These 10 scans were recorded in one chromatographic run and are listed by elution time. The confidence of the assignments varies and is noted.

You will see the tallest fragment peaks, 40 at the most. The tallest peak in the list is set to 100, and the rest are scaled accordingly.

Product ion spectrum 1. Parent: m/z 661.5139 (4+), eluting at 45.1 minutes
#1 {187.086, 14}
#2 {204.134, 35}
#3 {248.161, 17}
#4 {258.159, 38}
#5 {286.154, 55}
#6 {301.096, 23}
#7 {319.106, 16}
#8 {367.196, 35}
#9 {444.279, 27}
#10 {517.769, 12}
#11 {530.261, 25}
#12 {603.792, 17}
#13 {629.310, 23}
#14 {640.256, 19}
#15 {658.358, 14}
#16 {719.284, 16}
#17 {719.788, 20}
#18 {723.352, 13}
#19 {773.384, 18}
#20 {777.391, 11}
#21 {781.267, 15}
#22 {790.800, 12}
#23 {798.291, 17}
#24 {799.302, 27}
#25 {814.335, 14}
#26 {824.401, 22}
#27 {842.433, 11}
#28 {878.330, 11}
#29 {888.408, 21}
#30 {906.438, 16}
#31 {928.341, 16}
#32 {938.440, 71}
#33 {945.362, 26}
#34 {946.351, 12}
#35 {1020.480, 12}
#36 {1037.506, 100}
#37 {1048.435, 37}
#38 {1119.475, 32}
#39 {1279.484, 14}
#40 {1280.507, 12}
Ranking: {"NC(cam)NNHGTFVC(cam)GTC(cam)AC(cam)DDKYYGK via the M+2 peak": "95%"}
Modifications: carbamidomethylation on C2, carbamidomethylation on C10, carbamidomethylation on C13 and carbamidomethylation on C15
Theoretical neutral mass: 2640.0250 Da
Explained intensity: 45%
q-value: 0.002
Protein: Integrin beta (MEDL_31257, A0A8S3S6M3)
Position in protein: 216-237
Residues whose order the peaks leave open: N1-T7, G11-T12, G21-K22
Ion assignments:
| m/z | ion |
|---|---|
| 204.134 | y2 |
| 367.196 | y3 |
| 530.261 | y4 |
| 658.358 | y5 |
| 773.384 | y6 |
| 888.408 | y7 |
| 1048.435 | y8 |
| 1119.475 | y9 |
| 640.256 | y10^2 |
| 719.284 | y12^2 |
| 799.302 | y13^2 |
| 798.291 | b7 |
| 945.362 | b8 |
| 790.800 | y13-NH3^2 |
| 781.267 | b7-NH3 |
| 928.341 | b8-NH3 |
| 301.096 | int. C(cam)GT-H2O |
| 319.106 | int. C(cam)GT |
| 719.788 | y12^2 13C |

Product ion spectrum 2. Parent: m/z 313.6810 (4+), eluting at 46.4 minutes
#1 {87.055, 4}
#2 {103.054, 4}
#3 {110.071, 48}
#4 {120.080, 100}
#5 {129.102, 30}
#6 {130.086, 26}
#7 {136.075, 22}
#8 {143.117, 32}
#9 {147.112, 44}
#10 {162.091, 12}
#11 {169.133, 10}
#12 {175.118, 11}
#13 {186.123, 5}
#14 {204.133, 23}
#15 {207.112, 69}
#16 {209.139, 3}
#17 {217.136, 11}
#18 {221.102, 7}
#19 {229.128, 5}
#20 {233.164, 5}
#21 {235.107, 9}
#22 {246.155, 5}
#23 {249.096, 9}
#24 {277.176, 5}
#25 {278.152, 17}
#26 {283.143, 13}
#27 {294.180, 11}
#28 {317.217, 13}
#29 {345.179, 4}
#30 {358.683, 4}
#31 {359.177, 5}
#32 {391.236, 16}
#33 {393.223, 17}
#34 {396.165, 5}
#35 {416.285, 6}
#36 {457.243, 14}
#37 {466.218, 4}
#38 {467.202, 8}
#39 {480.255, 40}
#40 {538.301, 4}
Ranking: {"TQHFAIHVLGK via the M+1 peak": "99%"}
Modifications: none
Theoretical neutral mass: 1249.6931 Da
Explained intensity: 44%
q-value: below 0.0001
Protein: Flavin reductase like domain-containing protein (MEDL_34608, A0A8S3SWM5)
Position in protein: 183-193
Residues whose order the peaks leave open: T1-I6
Ion assignments:
| m/z | ion |
|---|---|
| 147.112 | y1 |
| 204.133 | y2 |
| 317.217 | y3 |
| 416.285 | y4 |
| 277.176 | y5^2 |
| 129.102 | y1-H2O |
| 130.086 | y1-NH3 |
| 186.123 | y2-H2O |
| 110.071 | immonium H |
| 120.080 | immonium F |

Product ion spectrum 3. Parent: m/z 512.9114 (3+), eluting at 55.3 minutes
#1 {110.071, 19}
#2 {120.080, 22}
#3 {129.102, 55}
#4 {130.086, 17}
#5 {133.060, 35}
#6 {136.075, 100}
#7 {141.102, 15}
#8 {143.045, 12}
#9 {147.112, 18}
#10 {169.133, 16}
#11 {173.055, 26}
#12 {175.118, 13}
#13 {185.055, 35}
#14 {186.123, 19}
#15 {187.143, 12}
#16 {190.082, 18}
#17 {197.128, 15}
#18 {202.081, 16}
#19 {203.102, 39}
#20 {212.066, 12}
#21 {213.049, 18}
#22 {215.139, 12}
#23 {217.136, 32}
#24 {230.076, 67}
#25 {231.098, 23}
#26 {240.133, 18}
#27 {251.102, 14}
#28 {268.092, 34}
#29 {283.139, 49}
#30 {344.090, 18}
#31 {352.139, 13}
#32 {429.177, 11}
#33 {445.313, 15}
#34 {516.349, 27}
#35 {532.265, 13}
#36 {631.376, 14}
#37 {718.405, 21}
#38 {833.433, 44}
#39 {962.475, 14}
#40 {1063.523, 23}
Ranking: {"DNMITEDSDAK(cam)LK": "75%"}
Ion assignments:
| m/z | ion |
|---|---|
| 147.112 | y1 |
| 445.313 | y3 |
| 516.349 | y4 |
| 631.376 | y5 |
| 718.405 | y6 |
| 833.433 | y7 |
| 962.475 | y8 |
| 1063.523 | y9 |
| 532.265 | y9^2 |
| 230.076 | b2 |
| 129.102 | y1-H2O |
| 130.086 | y1-NH3 |
| 212.066 | b2-H2O |
| 213.049 | b2-NH3 |
| 344.090 | b3-NH3 |
| 202.081 | a2 |

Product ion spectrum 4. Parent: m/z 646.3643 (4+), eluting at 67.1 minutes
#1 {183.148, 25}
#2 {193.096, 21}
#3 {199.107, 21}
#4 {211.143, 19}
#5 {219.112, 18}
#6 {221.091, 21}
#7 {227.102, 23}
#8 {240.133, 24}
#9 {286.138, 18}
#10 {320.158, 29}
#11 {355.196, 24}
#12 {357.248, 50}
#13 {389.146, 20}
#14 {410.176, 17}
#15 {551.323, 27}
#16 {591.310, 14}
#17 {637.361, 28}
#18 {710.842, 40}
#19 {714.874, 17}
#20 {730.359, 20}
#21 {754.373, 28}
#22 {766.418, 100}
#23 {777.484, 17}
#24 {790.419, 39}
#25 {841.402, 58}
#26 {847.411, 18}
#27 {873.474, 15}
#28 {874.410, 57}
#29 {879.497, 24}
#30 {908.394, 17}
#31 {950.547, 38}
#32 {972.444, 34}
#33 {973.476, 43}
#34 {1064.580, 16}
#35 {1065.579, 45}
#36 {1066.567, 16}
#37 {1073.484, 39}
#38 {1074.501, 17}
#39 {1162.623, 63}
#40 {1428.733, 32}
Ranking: {"VPEKPIIFTKPTTSYLSQGHPIK via the M+1 peak": "90%"}
Modifications: none
Theoretical neutral mass: 2580.4316 Da
Explained intensity: 27%
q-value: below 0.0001
Protein: Oxaloacetate tautomerase FAHD1, mitochondrial (MEDL_37561, A0A8S3T1B3)
Position in protein: 34-56
Residues whose order the peaks leave open: V1-K4, F8-K10, P11-Y15, S17-H20, P21-K23
Ion assignments:
| m/z | ion |
|---|---|
| 357.248 | y3 |
| 766.418 | y7 |
| 879.497 | y8 |
| 1428.733 | y13 |
| 714.874 | y13^2 |
| 1064.580 | y19^2 |
| 551.323 | b5 |
| 777.484 | b7 |
| 355.196 | int. PEK |
| 410.176 | int. SQGH |

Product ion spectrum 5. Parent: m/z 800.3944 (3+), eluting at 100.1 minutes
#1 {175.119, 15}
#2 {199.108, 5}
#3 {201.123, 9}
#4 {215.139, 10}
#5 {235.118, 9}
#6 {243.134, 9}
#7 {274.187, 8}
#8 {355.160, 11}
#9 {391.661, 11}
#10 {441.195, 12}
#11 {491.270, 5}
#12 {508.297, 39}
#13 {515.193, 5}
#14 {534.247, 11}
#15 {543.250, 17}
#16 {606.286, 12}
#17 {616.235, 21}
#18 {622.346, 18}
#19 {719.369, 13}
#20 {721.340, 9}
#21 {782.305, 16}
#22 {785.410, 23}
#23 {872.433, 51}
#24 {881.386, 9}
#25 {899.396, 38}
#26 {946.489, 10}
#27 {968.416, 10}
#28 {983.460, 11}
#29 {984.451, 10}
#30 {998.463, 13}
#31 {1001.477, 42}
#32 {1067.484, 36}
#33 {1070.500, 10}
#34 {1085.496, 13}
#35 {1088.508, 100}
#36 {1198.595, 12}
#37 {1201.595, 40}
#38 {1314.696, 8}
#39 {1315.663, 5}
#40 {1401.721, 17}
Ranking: {"HPSVVSSC(cam)NLELENLITDTNR via the M+1 peak": "80%"}
Ion assignments:
| m/z | ion |
|---|---|
| 175.119 | y1 |
| 606.286 | y5 |
| 719.369 | y6 |
| 946.489 | y8 |
| 235.118 | b2 |
| 968.416 | b9 |

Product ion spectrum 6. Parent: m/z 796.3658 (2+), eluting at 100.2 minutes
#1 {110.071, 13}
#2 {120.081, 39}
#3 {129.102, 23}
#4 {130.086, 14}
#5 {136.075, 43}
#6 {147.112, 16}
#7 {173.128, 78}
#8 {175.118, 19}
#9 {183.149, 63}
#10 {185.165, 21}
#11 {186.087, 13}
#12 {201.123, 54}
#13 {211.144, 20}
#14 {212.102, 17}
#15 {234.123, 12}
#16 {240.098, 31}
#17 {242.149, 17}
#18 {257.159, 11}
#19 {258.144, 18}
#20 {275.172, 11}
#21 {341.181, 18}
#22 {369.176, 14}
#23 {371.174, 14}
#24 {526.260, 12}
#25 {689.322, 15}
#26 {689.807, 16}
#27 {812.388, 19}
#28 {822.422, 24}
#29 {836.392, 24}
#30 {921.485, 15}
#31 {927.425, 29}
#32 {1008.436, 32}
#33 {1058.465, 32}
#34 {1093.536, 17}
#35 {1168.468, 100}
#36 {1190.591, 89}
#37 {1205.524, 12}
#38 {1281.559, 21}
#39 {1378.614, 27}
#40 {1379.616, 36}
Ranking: {"SLANFMDTC(cam)YIQK via the M+1 peak": "85%", "SLAN(deam)FMDTC(cam)YIQK": "10%"}
Modifications: carbamidomethylation on C9
Theoretical neutral mass: 1589.7218 Da
Explained intensity: 38%
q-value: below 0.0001
Residues whose order the peaks leave open: S1-L2, A3-N4, T8-I11
Ion assignments under the best match:
| m/z | ion |
|---|---|
| 147.112 | y1 |
| 275.172 | y2 |
| 812.388 | y6 |
| 927.425 | y7 |
| 1058.465 | y8 |
| 1205.524 | y9 |
| 201.123 | b2 |
| 129.102 | y1-H2O |
| 130.086 | y1-NH3 |
| 257.159 | y2-H2O |
| 258.144 | y2-NH3 |
| 369.176 | b4-NH3 |
| 173.128 | a2 |
| 120.081 | immonium F |
| 136.075 | immonium Y |

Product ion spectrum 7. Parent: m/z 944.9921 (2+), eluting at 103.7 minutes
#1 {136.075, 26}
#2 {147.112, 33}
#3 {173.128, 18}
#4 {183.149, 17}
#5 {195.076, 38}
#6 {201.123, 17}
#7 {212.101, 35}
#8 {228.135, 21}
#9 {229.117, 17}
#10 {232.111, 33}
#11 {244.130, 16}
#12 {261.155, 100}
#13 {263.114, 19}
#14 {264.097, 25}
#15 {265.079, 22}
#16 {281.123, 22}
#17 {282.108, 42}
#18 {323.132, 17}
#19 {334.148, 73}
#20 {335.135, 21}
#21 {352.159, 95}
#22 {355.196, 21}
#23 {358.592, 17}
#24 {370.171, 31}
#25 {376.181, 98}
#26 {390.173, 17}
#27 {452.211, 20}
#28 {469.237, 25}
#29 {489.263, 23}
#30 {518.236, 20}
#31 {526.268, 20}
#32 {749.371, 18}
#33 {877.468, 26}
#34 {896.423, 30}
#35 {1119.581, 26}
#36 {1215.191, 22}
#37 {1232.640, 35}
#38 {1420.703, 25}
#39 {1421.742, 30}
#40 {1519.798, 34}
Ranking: {"NPSAVSTLNQFQLLN(deam)NK": "95%"}
Modifications: deamidation on N15
Theoretical neutral mass: 1887.9690 Da
Explained intensity: 64%
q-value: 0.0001
Residues whose order the peaks leave open: N1-P2, S3-A4, S6-T7, N9-Q10, F11-L13
Ion assignments:
| m/z | ion |
|---|---|
| 147.112 | y1 |
| 261.155 | y2 |
| 376.181 | y3 |
| 489.263 | y4 |
| 877.468 | y7 |
| 1119.581 | y9 |
| 1232.640 | y10 |
| 1519.798 | y13 |
| 212.101 | b2 |
| 370.171 | b4 |
| 469.237 | b5 |
| 244.130 | y2-NH3 |
| 195.076 | b2-NH3 |
| 281.123 | b3-H2O |
| 282.108 | b3-NH3 |
| 352.159 | b4-H2O |
| 452.211 | b5-NH3 |
| 201.123 | int. LN(deam)-CO |
| 229.117 | int. LN(deam) |
| 355.196 | int. PSAV |
| 390.173 | int. NQF |
| 518.236 | int. NQFQ |

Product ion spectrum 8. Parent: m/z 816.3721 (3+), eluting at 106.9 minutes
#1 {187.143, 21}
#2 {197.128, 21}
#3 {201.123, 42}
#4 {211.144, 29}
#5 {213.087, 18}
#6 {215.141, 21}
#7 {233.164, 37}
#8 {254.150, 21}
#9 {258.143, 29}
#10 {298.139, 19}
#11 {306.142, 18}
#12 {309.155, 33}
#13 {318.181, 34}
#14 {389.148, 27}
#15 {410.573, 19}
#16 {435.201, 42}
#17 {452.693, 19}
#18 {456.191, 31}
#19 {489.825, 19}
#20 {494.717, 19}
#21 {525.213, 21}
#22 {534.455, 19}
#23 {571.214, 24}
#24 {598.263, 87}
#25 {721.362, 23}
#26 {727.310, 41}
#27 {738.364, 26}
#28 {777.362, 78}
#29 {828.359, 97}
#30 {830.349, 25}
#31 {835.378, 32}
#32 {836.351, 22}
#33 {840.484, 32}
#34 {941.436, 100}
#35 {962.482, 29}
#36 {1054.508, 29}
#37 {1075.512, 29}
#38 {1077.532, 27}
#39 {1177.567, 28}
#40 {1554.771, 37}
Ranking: {"FLGAC(cam)IDPPNM(ox)C(cam)IITEYC(cam)QK via the M+1 peak": "85%"}
Modifications: carbamidomethylation on C5, oxidation on M11, carbamidomethylation on C12 and carbamidomethylation on C18
Theoretical neutral mass: 2445.0837 Da
Explained intensity: 59%
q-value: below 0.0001
Protein: Guanylate cyclase (MEDL_48996, A0A8S3TZ56)
Position in protein: 593-612
Residues whose order the peaks leave open: F1-G3, A4-D7, P8-C12, C18-K20
Ion assignments:
| m/z | ion |
|---|---|
| 435.201 | y3 |
| 598.263 | y4 |
| 727.310 | y5 |
| 828.359 | y6 |
| 941.436 | y7 |
| 1054.508 | y8 |
| 835.378 | y13^2 |
| 318.181 | b3 |
| 777.362 | b7 |
| 258.143 | y2-NH3 |
| 233.164 | a2 |
| 187.143 | int. IT-CO |
| 197.128 | int. IT-H2O |
| 213.087 | int. DP |
| 215.141 | int. IT |
| 309.155 | int. PPN |
| 389.148 | int. C(cam)ID |
| 456.191 | int. PPNM(ox) |

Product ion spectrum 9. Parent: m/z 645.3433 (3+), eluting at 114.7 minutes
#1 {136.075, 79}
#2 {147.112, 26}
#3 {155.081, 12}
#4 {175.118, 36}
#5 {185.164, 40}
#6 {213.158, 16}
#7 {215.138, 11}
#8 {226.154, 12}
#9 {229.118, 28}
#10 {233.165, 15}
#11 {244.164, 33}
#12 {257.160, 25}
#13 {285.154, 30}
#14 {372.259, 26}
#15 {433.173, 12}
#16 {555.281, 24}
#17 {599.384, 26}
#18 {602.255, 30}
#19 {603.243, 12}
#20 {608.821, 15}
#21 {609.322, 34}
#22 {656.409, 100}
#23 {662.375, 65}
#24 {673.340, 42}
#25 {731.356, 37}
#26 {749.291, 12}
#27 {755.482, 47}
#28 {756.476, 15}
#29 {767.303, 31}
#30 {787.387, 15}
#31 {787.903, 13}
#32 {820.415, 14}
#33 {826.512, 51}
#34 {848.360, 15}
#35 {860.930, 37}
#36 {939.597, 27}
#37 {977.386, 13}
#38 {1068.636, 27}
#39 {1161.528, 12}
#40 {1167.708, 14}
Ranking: {"IVFLDEPTAGIDPFSRR via the M+1 peak": "90%"}
Modifications: none
Theoretical neutral mass: 1932.0105 Da
Explained intensity: 27%
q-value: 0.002
Protein: ABCA5 (MEDL_57467, A0A8S3UP62)
Position in protein: 637-653
Residues whose order the peaks leave open: I1-V2, L4-D5, P7-D12, P13-R16
Ion assignments:
| m/z | ion |
|---|---|
| 175.118 | y1 |
| 662.375 | y5 |
| 608.821 | y11^2 |
| 673.340 | y12^2 |
| 787.387 | y14^2 |
| 860.930 | y15^2 |
| 213.158 | b2 |
| 185.164 | a2 |
| 609.322 | y11^2 13C |

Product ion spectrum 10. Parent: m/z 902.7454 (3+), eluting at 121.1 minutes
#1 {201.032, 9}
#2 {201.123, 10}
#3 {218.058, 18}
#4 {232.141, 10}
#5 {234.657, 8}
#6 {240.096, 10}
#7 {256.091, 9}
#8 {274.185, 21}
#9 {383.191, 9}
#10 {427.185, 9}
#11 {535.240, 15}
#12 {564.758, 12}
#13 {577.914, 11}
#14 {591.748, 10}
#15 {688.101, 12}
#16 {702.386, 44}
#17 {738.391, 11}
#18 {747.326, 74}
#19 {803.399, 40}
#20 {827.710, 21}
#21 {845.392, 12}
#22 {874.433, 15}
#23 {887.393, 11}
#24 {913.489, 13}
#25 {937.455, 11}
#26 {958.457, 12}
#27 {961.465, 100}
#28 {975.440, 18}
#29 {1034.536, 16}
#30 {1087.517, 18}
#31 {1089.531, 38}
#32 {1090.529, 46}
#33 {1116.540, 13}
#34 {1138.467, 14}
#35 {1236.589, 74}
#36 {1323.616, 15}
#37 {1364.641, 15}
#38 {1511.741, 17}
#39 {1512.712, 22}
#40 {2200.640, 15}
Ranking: {"GC(cam)EQYGLEKEFQFQSGDLWEVR via the M+1 peak": "55%", "GC(cam)EQYGLEKEFQ(deam)FQSGDLWEVR": "20%", "GC(cam)EQ(deam)YGLEKEFQFQSGDLWEVR": "15%"}
Protein: TAGLN (MEDL_63466, A0A8S3V391)
Position in protein: 107-128
Ion assignments under the best match:
| m/z | ion |
|---|---|
| 274.185 | y2 |
| 702.386 | y5 |
| 874.433 | y7 |
| 961.465 | y8 |
| 1089.531 | y9 |
| 1236.589 | y10 |
| 1364.641 | y11 |
| 218.058 | b2 |
| 1090.529 | y9 13C |

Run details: Species of origin: Mytilus edulis. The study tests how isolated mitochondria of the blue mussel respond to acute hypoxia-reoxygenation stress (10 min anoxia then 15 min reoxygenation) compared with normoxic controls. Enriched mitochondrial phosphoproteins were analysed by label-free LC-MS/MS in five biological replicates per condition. The sample: material: digestive gland mitochondria; extract: phosphoprotein enrichment; treatment: normoxic control. The protease here was trypsin. Instrument for these spectra: Q Exactive.